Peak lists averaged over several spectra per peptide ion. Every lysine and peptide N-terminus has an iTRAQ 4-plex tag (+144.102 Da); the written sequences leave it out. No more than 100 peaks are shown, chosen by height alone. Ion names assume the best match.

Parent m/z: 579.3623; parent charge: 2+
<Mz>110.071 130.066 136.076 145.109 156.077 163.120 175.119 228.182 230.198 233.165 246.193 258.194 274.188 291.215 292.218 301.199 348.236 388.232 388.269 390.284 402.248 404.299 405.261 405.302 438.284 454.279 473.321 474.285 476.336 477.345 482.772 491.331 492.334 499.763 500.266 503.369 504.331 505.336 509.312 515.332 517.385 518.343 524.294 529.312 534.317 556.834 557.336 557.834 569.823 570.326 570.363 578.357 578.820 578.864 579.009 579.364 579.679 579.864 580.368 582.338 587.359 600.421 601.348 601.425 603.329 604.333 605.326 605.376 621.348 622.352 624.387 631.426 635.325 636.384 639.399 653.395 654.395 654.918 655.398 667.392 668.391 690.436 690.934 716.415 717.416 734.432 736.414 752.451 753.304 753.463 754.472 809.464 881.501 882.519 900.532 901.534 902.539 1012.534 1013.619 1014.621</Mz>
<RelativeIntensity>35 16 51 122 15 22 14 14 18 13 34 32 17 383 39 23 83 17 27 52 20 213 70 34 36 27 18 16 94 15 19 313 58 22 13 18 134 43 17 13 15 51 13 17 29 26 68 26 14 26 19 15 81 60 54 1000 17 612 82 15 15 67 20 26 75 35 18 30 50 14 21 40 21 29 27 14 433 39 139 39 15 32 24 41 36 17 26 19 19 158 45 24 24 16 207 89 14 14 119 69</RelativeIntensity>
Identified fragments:
- imm. Y, 136.08
- cleaved tag, 145.11
- a1, 230.20
- b1, 258.19
- y1-NH3, 274.19
- y1, 291.22
- y1 iso1, 292.22
- y2, 404.30
- b2, 405.26
- y2 iso1, 405.30
- y3-H2O, 473.32
- a3, 476.34
- a3 iso1, 477.35
- y3, 491.33
- y3 iso1, 492.33
- b3, 504.33
- b3 iso1, 505.34
- precursor-H2O++, 570.36
- precursor++, 579.36
- precursor++ iso1, 579.86
- precursor++ iso2, 580.37
- y4-H2O, 636.38
- a4, 639.40
- y4, 654.40
- y4 iso1, 655.40
- b4, 667.39
- b4 iso1, 668.39
- b5-H2O, 736.41
- y5, 753.46
- y5 iso1, 754.47
- y6-H2O, 882.52
- y6, 900.53
- y6 iso1, 901.53
- y6 iso2, 902.54
ID: LFVYSLK
Probability correct: 0.99
Modifications: only the fixed ones; Calculated monoisotopic mass: 1156.7100 Da; Share of listed intensity explained: 70%; Cleavages seen: 6 of 6; Order taken from the database: none

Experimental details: Origin (species): Plasmodium falciparum. Fragmentation: HCD.